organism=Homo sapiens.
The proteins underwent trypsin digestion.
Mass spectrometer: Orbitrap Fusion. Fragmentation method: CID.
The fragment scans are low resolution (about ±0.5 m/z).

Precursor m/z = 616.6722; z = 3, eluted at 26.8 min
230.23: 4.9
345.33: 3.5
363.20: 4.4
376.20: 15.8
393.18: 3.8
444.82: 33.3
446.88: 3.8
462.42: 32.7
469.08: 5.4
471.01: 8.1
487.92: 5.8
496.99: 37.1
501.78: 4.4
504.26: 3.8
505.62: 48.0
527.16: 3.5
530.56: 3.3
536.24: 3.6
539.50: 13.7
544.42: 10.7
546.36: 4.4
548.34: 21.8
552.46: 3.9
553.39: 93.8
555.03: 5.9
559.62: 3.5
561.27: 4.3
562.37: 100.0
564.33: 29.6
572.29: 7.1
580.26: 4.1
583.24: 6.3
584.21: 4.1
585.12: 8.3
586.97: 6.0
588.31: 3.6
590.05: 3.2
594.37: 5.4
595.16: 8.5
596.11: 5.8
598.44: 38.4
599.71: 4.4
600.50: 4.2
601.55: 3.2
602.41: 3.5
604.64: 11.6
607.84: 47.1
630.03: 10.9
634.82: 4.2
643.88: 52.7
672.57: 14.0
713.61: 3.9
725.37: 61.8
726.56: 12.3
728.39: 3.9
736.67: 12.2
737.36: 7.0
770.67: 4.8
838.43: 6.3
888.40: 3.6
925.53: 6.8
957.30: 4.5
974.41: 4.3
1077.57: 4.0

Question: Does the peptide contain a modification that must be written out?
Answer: Yes, it has a TMT 6/10/11-plex tag on the N-terminus, acetylation on K7 and a TMT 6/10/11-plex tag on K13.

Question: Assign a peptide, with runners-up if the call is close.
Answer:
  (tmt)-HNGTGGK(ac)SIYGEK(tmt), 0.99

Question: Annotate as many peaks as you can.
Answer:
376.20,y1
462.42,b7^2+
496.99,b8-H2O^2+
505.62,b8^2+
539.50,y7-H2O^2+
544.42,y3-H2O
548.34,y7^2+
553.39,b9-H2O^2+
562.37,y3
643.88,b10^2+
672.57,b11^2+
725.37,y4
726.56,y4 isotope
736.67,b12^2+
838.43,y5
925.53,y6